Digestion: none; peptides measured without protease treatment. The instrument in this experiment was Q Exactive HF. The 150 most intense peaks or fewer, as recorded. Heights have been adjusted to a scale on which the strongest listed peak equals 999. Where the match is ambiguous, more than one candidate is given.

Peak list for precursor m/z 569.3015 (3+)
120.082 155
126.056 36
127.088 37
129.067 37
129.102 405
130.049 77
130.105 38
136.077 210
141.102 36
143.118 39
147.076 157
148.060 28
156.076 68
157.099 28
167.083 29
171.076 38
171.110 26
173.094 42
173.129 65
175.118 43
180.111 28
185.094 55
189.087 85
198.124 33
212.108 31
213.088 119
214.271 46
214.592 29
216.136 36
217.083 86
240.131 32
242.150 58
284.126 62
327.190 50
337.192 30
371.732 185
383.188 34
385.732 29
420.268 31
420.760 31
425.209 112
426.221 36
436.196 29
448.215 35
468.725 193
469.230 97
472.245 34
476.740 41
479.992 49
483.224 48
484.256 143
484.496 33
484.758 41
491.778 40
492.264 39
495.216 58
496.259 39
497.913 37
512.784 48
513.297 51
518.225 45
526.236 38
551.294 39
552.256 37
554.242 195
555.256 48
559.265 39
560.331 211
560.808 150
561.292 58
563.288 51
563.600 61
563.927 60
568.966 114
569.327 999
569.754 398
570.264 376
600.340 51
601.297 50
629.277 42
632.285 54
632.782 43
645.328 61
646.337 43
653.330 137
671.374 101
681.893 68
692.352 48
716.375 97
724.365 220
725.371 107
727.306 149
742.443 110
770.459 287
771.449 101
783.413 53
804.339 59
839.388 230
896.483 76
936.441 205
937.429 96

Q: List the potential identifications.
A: {"SEVRKAVPDAVESRY": "99%"}

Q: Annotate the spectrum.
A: 425.209 y3, 653.330 y5, 724.365 y6, 839.388 y7, 936.441 y8, 468.725 y8 2+, 217.083 b2, 472.245 b4, 600.340 b5, 671.374 b6, 770.459 b7, 385.732 b7 2+, 491.778 b9 2+, 327.190 b6-H2O 2+, 189.087 a2, 563.288 precursor-H2O 3+, 284.126 internal PDA, 136.077 imm Y, 469.230 y8 2+ iso1, 725.371 y6 iso1

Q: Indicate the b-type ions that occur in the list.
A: b2, b4, b5, b6, b7 and b9.

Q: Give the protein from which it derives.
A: Platelet endothelial cell adhesion molecule (PECAM1, P16284), residues 714 to 728.